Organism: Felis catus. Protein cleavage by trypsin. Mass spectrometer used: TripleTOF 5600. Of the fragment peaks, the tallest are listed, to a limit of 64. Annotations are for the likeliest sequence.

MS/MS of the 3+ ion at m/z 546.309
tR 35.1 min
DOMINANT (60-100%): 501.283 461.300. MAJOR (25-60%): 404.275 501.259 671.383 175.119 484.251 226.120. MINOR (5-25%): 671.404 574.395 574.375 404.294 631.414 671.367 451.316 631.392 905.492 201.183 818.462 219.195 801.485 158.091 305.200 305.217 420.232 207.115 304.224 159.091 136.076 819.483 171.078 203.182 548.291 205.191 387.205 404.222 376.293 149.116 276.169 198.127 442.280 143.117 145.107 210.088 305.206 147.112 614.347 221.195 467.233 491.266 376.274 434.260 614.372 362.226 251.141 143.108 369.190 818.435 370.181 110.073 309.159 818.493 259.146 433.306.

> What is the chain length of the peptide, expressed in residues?
The peptide has 13 residues.

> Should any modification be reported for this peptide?
Yes, specifically an iTRAQ 8-plex tag on the N-terminus.

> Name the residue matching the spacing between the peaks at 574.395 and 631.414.
The gap amounts to 57.019; the matching residue is glycine (G) at residue mass 57.021.

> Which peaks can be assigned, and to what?
y1 +R = 175.119; y2 +T = 276.169; y3 +Q = 404.222; y4 +P = 501.283; y4²⁺ = 251.141; y5 +L = 614.372; y6 +G = 671.383; y7 +F = 818.462; y8 +S = 905.492; b1 +[iTRAQ8plex]-V = 404.275; b2 +G = 461.300; b3 +I = 574.395; b4 +G = 631.414; b6 +TS = 819.483; y1-NH3 = 158.091; y2-NH3 = 259.146; y3-NH3 = 387.205; y4-NH3 = 484.251; b6-H2O = 801.485; a1 = 376.293; a2 = 433.306; PQ internal = 226.120

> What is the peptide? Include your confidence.
[iTRAQ8plex]-VGIGTSFGLPQTR (confident)